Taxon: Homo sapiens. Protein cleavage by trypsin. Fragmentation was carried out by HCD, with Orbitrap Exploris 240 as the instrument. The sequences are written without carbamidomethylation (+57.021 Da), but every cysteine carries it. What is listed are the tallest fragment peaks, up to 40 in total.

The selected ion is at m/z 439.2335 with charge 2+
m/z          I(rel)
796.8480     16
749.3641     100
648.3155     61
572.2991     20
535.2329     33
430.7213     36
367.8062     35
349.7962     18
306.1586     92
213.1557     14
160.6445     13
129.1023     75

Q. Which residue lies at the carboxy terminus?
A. Arginine (R)

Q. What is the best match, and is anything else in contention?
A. KTLNDMR
Confidence: 0.99

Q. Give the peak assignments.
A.
  306.1586 y2
  535.2329 y4
  648.3155 y5
  749.3641 y6
  572.2991 b5
  430.7213 p-NH3^2

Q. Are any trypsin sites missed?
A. 1 missed, following K1.

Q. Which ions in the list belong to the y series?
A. y2, y4, y5 and y6.

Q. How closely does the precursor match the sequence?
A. With a calculated m/z of 439.2316, the error comes to +4.2 ppm.

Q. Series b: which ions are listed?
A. b5.